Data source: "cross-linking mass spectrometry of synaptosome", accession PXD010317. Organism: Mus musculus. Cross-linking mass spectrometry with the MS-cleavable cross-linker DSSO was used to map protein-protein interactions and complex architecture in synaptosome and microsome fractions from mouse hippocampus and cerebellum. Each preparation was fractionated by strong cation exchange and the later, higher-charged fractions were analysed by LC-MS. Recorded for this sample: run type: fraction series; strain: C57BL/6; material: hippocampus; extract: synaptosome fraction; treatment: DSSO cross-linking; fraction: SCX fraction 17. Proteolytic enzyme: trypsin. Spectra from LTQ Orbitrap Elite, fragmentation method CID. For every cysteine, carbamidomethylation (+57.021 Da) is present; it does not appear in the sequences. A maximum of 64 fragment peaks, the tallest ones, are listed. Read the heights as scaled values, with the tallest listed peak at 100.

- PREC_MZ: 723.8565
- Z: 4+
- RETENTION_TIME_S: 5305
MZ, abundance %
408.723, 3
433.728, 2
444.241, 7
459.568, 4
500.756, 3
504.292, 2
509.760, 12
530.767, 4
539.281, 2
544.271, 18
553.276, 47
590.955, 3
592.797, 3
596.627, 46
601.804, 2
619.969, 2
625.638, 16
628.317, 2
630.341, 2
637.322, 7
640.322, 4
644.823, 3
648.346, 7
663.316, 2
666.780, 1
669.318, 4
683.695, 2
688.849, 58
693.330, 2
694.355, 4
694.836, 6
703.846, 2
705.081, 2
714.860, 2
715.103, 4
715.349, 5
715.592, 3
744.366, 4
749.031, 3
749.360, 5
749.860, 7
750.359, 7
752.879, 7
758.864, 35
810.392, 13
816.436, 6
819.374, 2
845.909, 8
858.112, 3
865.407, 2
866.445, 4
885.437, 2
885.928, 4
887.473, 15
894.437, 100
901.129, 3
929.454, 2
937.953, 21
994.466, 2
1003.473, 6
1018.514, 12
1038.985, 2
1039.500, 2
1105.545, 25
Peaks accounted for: 866.445: y8; 433.728: y8^2+; 640.322: y12^2+; 688.849: y13^2+ +P; 459.568: y13^3+; 752.879: y14^2+ +Q; 810.392: y15^2+ +D; 845.909: y16^2+ +A; 894.437: y17^2+ +P; 596.627: y17^3+; 937.953: y18^2+ +S; 625.638: y18^3+; 1003.473: y19^2+ +M; 669.318: y19^3+; 1038.985: y20^2+ +A; 749.031: y22^3+ +PA; 504.292: b4; 648.346: b6 +GS; 816.436: b8 +PA; 408.723: b8^2+; 887.473: b9 +A; 444.241: b9^2+; 1018.514: b10 +M; 509.760: b10^2+; 1105.545: b11 +S; 553.276: b11^2+; 601.804: b12^2+ +P; 637.322: b13^2+ +A; 694.836: b14^2+ +D; 758.864: b15^2+ +Q; 539.281: y10-H2O^2+; 744.366: y14-NH3^2+; 885.437: y17-H2O^2+; 885.928: y17-NH3^2+; 994.466: y19-H2O^2+; 630.341: b6-H2O; 500.756: b10-H2O^2+; 544.271: b11-H2O^2+; 592.797: b12-H2O^2+; 628.317: b13-H2O^2+; 749.860: b15-H2O^2+; 749.360: y22^3+ isotope; 750.359: b15-H2O^2+ isotope
Proposed peptide: RSFLGSPAAMSPADQPPSTQPLAEGSHR (fairly confident)
Mods: none | Molecular formula: C123H194N38O41S | Precursor mass error: -0.5 ppm | Backbone bonds with an ion: 12 of 27 | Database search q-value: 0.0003 | Source protein: Calmodulin-regulated spectrin-associated protein 1 (Camsap1, A2AHC3) | Observed mass: 2891.397 Da